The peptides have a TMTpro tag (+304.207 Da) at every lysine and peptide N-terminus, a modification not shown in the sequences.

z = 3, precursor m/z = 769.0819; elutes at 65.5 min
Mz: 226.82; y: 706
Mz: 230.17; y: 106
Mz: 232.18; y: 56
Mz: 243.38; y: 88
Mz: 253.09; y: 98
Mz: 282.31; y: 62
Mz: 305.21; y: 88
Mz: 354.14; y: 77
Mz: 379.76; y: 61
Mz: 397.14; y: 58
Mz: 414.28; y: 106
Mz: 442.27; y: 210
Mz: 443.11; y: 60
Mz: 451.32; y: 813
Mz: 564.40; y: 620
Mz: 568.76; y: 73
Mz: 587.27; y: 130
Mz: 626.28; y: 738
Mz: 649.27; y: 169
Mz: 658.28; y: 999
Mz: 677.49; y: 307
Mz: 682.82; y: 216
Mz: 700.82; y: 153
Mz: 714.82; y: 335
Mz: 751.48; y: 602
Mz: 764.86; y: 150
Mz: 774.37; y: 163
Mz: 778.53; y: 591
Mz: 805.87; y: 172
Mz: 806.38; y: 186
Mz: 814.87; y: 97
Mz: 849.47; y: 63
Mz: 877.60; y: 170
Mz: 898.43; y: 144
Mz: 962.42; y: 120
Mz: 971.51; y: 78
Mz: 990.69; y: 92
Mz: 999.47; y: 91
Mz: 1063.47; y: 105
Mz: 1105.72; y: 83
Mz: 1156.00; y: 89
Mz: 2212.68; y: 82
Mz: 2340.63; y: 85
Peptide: HM(ox)EEDTHDLVTLIK
Certainty: near certain
Modifications: oxidation on M2 | Molecular formula: C88[13C]14H167N21[15N]4O32S | Theoretical neutral mass: 2304.2281 Da | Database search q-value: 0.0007 | Species: Bdellovibrio bacteriovorus | Precursor neutral mass: 2304.224 Da
Peak annotations: 451.32 = y(1), 564.40 = y(2), 677.49 = y(3), 778.53 = y(4), 877.60 = y(5), 990.69 = y(6), 1105.72 = y(7), 442.27 = b(1), 962.42 = b(5), 1063.47 = b(6), 658.28 = b(8)^2, 714.82 = b(9)^2, 814.87 = b(11)^2, 898.43 = b(5)-CH4SO, 999.47 = b(6)-CH4SO, 649.27 = b(8)-H2O^2, 805.87 = b(11)-H2O^2, 414.28 = a(1), 253.09 = int. HD, 354.14 = int. DTH, 305.21 = cleaved tag, 806.38 = b(11)-H2O^2+i

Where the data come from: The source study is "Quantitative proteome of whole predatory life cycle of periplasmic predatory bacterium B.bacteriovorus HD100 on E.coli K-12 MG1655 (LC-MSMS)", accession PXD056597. The sample comes from Bdellovibrio bacteriovorus HD100. Experimental condition: strain: HD100 and K-12 MG1655; material: cell pellet; genotype: wild type; medium: Ca/HEPES buffer. Digestion enzyme: trypsin. The mass spectrometer was Orbitrap Fusion Lumos.